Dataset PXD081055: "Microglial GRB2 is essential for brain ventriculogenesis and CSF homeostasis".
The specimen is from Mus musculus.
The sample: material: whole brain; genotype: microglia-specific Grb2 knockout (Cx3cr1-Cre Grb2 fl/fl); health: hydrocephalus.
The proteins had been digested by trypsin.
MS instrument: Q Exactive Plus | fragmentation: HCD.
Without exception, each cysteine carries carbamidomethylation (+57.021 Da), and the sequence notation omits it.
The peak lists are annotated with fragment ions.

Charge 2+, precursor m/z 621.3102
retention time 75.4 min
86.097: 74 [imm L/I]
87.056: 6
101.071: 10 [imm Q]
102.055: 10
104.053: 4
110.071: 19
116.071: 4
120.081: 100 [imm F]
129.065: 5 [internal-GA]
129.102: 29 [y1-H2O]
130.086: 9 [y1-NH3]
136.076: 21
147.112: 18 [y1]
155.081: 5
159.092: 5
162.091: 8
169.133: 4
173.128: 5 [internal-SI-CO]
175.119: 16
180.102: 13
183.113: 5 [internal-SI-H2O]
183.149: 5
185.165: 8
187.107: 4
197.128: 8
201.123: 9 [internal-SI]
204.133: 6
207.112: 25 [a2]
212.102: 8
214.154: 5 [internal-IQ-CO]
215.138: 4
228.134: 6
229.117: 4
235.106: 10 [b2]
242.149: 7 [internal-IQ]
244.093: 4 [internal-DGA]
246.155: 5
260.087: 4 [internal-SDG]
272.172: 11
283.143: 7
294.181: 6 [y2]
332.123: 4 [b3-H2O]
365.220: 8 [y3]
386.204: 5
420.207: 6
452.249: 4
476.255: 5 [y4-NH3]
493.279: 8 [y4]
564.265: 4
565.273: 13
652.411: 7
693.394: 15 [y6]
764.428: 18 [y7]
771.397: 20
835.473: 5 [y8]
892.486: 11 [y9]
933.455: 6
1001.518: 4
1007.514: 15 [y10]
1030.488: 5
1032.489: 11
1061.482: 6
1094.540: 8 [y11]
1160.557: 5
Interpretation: FSDGAASIQAFK, firm
PTMs: none; Monoisotopic mass: 1240.6088 Da; Matched intensity: 60%; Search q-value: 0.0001; Organism: Mus musculus; Residues whose order the peaks leave open: S7-I8